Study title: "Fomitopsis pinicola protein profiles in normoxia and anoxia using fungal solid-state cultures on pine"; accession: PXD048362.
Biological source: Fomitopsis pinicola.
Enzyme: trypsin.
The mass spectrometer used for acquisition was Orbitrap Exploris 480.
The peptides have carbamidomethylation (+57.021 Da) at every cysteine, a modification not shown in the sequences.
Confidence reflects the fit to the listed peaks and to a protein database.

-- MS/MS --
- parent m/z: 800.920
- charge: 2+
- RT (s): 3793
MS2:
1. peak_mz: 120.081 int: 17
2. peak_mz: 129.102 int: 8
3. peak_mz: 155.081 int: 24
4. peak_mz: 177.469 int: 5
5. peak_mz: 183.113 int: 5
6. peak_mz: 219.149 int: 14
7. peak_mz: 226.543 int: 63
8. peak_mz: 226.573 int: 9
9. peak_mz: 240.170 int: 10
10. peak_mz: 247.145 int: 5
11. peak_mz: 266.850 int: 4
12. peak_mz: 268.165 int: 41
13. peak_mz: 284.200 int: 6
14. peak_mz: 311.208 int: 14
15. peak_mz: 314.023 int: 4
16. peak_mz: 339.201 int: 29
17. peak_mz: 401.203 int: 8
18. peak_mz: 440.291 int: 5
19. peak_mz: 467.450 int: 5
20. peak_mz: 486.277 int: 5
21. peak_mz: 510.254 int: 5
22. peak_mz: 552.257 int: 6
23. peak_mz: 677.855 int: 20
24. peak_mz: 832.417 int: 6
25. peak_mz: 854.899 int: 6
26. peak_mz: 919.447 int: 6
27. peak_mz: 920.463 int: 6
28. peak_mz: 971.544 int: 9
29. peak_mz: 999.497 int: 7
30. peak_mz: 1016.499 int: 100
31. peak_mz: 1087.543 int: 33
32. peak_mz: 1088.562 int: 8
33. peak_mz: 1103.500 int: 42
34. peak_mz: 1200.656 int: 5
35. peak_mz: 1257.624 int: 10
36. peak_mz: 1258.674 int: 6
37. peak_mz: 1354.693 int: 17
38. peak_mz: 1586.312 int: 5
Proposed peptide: VFPGLAPSASLEEQR
Estimated confidence: high, 90%
Calculated mass: 1599.8257 Da
Bonds covered: 6 of 14
Precursor neutral mass: 1599.825 Da
Order not fixed by the main ion series: V1-F2, G4-L5, A9-R15
Assigned peaks: 1016.499 y9; 268.165 int(PGL); 1087.543 y10; 339.201 int(PGLA); 677.855 y13 2+; 1354.693 y13; 120.081 imm(F); 219.149 a2; 1257.624 y12; 401.203 int(ASLE); 919.447 y8; 832.417 y7; 247.145 b2